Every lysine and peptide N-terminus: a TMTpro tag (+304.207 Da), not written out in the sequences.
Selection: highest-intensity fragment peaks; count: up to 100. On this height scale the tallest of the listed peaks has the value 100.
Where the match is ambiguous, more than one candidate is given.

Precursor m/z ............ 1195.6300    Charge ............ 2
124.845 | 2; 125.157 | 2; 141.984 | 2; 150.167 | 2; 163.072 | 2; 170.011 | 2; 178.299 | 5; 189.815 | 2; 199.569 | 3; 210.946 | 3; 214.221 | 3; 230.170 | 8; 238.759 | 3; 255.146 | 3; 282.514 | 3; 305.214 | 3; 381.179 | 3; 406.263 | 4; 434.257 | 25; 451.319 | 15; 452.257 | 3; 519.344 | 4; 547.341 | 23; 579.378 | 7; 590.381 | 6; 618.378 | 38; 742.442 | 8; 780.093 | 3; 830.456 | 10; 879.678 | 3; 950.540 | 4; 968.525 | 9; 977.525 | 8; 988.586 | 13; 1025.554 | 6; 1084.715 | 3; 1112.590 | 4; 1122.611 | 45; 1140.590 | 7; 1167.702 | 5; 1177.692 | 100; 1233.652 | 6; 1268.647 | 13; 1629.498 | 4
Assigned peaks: cleaved tag = 305.214; int. PGPE = 381.179; a1 = 406.263; b1 = 434.257; y1 = 451.319; a2 = 519.344; b2 = 547.341; y2 = 579.378; a3 = 590.381; b3 = 618.378; y3 = 742.442; b5 = 830.456; b6 = 977.525; y6 = 1025.554; a7 = 1112.590; y7 = 1122.611; b7 = 1140.590; y8-NH3 = 1233.652; b8 = 1268.647
Assignment: ELAPDFYQPGPEYQK - secure, 99%
Formula: C99[13C]14H166N20[15N]4O32
Calculated monoisotopic mass: 2389.2451 Da
Precursor mass error: +0.1 ppm
Explained intensity: 55%
From protein: Junctophilin-2 (Jph2, Q9ET78)
Location: 415-429
Taxon: Mus musculus
Order taken from the database: P4-D5, G10-E12

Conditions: The sample is from Mus musculus. The sample: strain: C57BL/6J; genotype: wild type; mixed in run: ages 6, 15, 24 and 30 months. The proteins underwent trypsin digestion. The spectra were recorded on Orbitrap Fusion Lumos.